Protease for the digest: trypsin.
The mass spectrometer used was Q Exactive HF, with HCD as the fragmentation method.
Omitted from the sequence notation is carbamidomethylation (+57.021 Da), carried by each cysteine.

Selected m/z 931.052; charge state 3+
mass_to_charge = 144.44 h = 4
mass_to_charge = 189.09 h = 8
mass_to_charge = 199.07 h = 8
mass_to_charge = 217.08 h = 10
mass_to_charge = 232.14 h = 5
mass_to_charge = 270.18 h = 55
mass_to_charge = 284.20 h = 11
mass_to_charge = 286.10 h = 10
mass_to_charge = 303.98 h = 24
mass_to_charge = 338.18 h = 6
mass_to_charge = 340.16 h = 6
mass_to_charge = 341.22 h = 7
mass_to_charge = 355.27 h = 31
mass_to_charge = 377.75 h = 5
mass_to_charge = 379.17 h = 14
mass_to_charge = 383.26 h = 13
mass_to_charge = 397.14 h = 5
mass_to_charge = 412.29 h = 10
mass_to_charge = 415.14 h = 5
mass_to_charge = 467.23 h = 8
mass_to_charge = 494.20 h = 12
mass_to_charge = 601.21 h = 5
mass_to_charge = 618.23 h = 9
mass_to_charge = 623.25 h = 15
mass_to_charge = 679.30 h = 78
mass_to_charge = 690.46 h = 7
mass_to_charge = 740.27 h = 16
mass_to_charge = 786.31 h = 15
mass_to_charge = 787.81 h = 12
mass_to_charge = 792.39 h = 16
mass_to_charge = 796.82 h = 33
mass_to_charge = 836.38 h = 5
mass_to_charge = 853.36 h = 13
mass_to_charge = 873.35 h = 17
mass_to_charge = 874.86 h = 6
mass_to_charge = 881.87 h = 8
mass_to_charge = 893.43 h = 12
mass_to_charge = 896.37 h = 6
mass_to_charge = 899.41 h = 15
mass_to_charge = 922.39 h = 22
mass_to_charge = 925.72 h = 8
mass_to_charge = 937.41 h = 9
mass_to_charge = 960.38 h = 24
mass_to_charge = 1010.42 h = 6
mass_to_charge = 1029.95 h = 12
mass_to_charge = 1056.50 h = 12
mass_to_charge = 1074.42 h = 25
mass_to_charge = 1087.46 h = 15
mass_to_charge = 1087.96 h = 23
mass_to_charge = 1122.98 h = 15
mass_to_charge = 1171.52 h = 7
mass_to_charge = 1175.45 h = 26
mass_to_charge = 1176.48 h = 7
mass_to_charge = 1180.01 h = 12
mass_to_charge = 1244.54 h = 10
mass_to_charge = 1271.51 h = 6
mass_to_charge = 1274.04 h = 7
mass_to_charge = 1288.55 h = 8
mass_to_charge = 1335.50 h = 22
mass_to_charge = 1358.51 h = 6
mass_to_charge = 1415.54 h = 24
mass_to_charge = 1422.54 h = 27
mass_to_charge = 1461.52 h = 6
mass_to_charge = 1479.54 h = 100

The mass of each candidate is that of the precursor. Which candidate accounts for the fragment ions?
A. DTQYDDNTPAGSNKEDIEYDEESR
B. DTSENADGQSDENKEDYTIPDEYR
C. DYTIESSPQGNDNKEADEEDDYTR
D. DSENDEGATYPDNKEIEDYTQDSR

Answer: B

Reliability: 99%
Identified fragments: a(2)+ (189.09), b(2)-H2O+ (199.07), b(2)+ (217.08), b(3)-H2O+ (286.10), y(2)+ (338.18), y(5)++ (340.16), b(4)-H2O+ (415.14), y(3)+ (467.23), b(6)-NH3+ (601.21), b(6)+ (618.23), y(5)+ (679.30), y(6)+ (792.39), y(13)++ (836.38), y(7)+ (893.43), y(15)++ (937.41), y(17)++ (1029.95), y(8)+ (1056.50), y(18)++ (1087.46), y(18)++ 13C (1087.96), y(19)++ (1122.98), y(9)+ (1171.52), y(20)++ (1180.01), y(21)++ (1244.54)
Another precursor seems to contribute: VGLIGSCTNSSYEDM[Oxidation]GR (2+, m/z 931.41): y(2)+ (232.14), b(3)+ (270.18), y(3)+ (379.17), b(4)+ (383.26), y(4)+ (494.20), y(5)+ (623.25), y(6)+ (786.31), y(8)+ (960.38), y(9)+ (1074.42), y(11)+ (1335.50), y(13)+ (1479.54)